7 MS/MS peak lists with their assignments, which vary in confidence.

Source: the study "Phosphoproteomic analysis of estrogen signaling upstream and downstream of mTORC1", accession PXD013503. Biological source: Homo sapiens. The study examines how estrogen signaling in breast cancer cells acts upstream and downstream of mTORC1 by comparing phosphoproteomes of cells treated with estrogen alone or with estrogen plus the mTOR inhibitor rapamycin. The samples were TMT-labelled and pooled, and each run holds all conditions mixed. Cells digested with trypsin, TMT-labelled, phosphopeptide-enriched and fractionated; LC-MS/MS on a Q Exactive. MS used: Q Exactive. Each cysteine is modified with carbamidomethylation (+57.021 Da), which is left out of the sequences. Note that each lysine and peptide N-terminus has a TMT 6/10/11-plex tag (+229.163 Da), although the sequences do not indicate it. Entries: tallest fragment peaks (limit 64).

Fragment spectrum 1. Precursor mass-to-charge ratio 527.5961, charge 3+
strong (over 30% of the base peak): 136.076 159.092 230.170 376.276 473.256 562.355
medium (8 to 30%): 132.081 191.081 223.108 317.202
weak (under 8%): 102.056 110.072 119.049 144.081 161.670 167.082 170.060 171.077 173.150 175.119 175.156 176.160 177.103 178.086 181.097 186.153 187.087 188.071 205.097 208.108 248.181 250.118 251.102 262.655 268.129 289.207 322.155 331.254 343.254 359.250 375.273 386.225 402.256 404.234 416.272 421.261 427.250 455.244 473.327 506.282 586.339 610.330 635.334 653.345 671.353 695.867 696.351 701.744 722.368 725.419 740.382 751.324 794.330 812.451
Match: SSS[Phospho]PTSYWK
Estimated confidence: high
Fragment ions: 136.076: imm. Y | 376.276: y1 | 562.355: y2 | 159.092: imm. W | 230.170: tag ion | 473.256: b3-H3PO4 | 223.108: int SY-CO | 317.202: b1 | 725.419: y3 | 404.234: b2 | 751.324: b5-H2O | 812.451: y4 | 251.102: int SY | 289.207: a1 | 386.225: b2-H2O | 671.353: b5-H3PO4 | 359.250: y1-NH3

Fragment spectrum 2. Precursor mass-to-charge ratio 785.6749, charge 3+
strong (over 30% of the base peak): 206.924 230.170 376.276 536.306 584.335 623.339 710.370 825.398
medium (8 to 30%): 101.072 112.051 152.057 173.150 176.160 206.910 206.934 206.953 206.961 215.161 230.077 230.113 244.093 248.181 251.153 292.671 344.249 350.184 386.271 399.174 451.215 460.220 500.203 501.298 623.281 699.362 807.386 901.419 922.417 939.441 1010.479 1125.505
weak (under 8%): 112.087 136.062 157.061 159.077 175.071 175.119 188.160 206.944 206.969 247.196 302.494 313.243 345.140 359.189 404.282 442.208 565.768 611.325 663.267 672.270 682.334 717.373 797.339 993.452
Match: unidentified

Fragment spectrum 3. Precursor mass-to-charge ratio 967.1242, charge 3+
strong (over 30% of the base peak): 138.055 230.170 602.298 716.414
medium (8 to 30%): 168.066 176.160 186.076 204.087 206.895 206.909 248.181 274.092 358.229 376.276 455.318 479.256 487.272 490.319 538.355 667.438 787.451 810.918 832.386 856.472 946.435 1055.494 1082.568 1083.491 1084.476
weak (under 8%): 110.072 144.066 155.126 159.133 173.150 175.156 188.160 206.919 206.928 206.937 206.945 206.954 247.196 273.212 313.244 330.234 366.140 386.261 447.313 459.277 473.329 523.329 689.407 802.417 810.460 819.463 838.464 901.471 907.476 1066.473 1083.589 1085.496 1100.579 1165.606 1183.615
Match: QEDTENHPKT[Phospho]PES[Phospho]APENK selected as M+1
Estimated confidence: high
Runners-up: QEDT[Phospho]ENHPKTPES[Phospho]APENK selected as M+1 [very low]
Fragment ions (top candidate): 230.170: tag ion | 602.298: b3 | 716.414: y4 | 376.276: y1 | 1082.568: y8-H3PO4 | 490.319: y2 | 810.918: b10-H3PO4 2+ | 1083.491: b7 | 358.229: b1 | 946.435: b6 | 787.451: y5 | 856.472: y6-H3PO4 | 487.272: b2 | 832.386: b5 | 1084.476: b7 isotope | 1055.494: a7 | 110.072: imm. H | 330.234: a1 | 1083.589: y8-H3PO4 isotope | 1066.473: b7-NH3 | 1085.496: b7 2nd isotope | 459.277: a2

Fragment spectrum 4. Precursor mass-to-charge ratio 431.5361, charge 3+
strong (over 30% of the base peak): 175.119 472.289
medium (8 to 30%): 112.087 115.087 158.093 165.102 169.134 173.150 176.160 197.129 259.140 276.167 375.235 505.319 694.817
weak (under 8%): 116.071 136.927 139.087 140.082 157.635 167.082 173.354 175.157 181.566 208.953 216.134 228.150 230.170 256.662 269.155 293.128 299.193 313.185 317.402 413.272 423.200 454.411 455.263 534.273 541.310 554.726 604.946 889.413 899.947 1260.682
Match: no reliable match

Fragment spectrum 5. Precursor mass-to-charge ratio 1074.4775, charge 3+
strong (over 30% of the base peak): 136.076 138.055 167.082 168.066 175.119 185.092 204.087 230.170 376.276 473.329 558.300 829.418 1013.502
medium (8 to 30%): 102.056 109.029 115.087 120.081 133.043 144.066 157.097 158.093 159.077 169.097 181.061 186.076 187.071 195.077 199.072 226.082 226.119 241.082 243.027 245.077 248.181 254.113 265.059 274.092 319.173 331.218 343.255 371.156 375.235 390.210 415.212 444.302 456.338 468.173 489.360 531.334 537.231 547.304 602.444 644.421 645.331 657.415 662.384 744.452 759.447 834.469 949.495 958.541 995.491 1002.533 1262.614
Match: no confident match

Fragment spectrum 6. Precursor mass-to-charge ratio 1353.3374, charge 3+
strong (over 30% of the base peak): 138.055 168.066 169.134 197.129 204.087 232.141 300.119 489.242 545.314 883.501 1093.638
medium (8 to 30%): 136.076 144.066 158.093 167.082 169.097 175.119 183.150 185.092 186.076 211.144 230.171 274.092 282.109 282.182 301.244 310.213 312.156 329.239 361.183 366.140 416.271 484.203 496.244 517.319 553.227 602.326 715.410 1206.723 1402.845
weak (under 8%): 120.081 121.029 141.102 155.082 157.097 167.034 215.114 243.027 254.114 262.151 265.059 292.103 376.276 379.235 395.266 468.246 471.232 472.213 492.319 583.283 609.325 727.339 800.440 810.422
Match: not identified

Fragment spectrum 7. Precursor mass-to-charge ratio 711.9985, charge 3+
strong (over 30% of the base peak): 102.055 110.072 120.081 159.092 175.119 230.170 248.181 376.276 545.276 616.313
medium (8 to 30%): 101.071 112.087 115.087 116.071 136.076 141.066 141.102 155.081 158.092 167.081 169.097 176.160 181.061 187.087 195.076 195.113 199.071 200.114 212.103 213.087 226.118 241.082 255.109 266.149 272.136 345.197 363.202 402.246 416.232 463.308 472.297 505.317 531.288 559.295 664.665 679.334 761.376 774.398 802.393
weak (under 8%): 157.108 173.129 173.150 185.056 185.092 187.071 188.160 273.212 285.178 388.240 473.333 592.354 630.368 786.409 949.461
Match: DAEAWFTS[Phospho]RTEELNR
Estimated confidence: moderate
Runners-up: DAEAWFT[Phospho]SRTEELNR [very low]; DAEAWFTSRT[Phospho]EELNR [very low]
Fragment ions (top candidate): 230.170: tag ion | 120.081: imm. F | 175.119: y1 | 159.092: imm. W | 616.313: b4 | 545.276: b3 | 102.055: imm. E | 402.246: y3 | 802.393: b5 | 158.092: y1-NH3 | 345.197: b1 | 112.087: imm. R-NH3 | 531.288: y4 | 266.149: y4 2+ | 761.376: y6 | 272.136: y2-NH3 | 416.232: b2 | 774.398: a5 | 679.334: p-H3PO4 3+ | 388.240: a2 | 157.108: y1-H2O | 949.461: b6